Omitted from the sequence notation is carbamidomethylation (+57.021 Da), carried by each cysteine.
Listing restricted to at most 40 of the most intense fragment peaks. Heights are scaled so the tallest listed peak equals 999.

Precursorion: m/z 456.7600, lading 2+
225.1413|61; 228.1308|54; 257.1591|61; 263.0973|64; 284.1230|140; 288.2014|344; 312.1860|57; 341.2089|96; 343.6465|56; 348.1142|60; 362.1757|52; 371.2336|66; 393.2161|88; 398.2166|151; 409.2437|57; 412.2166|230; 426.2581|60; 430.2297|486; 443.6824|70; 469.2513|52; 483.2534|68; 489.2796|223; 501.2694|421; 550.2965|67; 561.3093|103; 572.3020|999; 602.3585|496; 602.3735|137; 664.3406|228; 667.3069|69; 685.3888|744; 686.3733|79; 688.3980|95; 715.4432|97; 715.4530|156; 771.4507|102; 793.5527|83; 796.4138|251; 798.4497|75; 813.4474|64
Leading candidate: VQIAAPDAK
Match confidence: 0.99
Modifications: none
Precursor error: -2.4 ppm
Matched intensity: 53%
Cleavages seen: 5 of 8
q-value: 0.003
Source protein: Parvulin-like PPIase (CCNA_01971, A0A0H3C975)
Residues: 280-288
Organism: Caulobacter vibrioides
Measured neutral mass: 911.505 Da
Order taken from the database: P6-K9
Peaks accounted for:
225.1413|61 unassigned; 228.1308|54 b2; 257.1591|61 unassigned; 263.0973|64 unassigned; 284.1230|140 internal APD; 288.2014|344 unassigned; 312.1860|57 unassigned; 341.2089|96 unassigned; 343.6465|56 unassigned; 348.1142|60 unassigned; 362.1757|52 unassigned; 371.2336|66 unassigned; 393.2161|88 unassigned; 398.2166|151 y8-18(2+); 409.2437|57 unassigned; 412.2166|230 y4-18; 426.2581|60 unassigned; 430.2297|486 y4; 443.6824|70 unassigned; 469.2513|52 unassigned; 483.2534|68 y5-18; 489.2796|223 unassigned; 501.2694|421 y5; 550.2965|67 unassigned; 561.3093|103 unassigned; 572.3020|999 y6; 602.3585|496 unassigned; 602.3735|137 unassigned; 664.3406|228 unassigned; 667.3069|69 unassigned; 685.3888|744 y7; 686.3733|79 unassigned; 688.3980|95 unassigned; 715.4432|97 unassigned; 715.4530|156 unassigned; 771.4507|102 unassigned; 793.5527|83 unassigned; 796.4138|251 y8-17; 798.4497|75 unassigned; 813.4474|64 y8

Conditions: Species of origin: Caulobacter vibrioides NA1000. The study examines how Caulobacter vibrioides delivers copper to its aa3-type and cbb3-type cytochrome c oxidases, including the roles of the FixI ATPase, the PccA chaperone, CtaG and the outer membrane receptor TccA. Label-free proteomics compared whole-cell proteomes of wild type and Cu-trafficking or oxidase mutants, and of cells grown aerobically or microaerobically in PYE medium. The sample: strain: NA1000; material: whole cells. Cleavage enzyme: trypsin. Instrument | timsTOF Pro.